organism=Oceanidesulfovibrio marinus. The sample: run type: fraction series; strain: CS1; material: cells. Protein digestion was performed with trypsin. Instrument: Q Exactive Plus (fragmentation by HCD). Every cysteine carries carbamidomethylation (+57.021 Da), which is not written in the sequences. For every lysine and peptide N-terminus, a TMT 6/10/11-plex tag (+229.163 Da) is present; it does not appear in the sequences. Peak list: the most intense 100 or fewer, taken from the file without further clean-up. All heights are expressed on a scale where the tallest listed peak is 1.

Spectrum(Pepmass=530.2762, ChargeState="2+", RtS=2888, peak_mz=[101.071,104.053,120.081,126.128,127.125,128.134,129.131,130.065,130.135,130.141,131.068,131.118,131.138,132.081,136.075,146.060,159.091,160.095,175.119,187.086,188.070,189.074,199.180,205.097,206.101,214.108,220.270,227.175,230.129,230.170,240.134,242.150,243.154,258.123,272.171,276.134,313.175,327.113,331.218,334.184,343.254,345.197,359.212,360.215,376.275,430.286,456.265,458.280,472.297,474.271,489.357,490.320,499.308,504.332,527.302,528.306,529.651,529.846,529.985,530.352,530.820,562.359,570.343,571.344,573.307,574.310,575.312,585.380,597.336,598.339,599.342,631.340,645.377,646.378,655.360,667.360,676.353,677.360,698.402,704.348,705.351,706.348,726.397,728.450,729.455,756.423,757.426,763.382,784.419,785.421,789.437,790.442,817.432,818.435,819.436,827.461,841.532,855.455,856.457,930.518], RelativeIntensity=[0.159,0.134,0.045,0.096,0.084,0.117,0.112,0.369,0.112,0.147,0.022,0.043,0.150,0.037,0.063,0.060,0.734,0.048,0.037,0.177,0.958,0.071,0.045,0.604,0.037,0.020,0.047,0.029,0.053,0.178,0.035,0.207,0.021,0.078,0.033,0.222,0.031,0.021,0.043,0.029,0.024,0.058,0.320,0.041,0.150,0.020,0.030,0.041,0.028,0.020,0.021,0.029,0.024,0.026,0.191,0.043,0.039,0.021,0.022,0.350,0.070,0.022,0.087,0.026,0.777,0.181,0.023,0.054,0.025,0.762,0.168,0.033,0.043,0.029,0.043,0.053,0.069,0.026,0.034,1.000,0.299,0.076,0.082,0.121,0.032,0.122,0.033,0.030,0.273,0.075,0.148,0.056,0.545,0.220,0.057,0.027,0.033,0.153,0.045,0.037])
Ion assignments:
- 205.097: y1
- 276.134: y2
- 359.212: b1
- 456.265: b2
- 527.302: b3
- 598.339: b4
- 784.419: b5
- 855.455: b6
- 187.086: y1-18
- 258.123: y2-18
- 331.218: a1
- 499.308: a3
- 570.343: a4
- 756.423: a5
- 827.461: a6
- 240.134: PAA internal
- 159.091: W immonium
- 230.170: tag ion
- 126.128: tag reporter
- 127.125: tag reporter
- 128.134: tag reporter
- 129.131: tag reporter
- 130.135: tag reporter
- 130.141: tag reporter
- 131.138: tag reporter
- 160.095: W immonium 13C
- 206.101: y1 13C
- 360.215: b1 13C
- 528.306: b3 13C
- 571.344: a4 13C
- 599.342: b4 13C
- 757.426: a5 13C
- 785.421: b5 13C
- 856.457: b6 13C
Putative IDs:
- EPAAWAW, confident, 98%
Molecular formula: C49[13C]4H71N10[15N]O12
Share of listed intensity explained: 42%
Backbone bonds with an ion: 6 of 6
From protein: Acetylornithine aminotransferase (argD, A0A6P1ZEB4)
Location: 348-354
Measured neutral mass: 1058.538 Da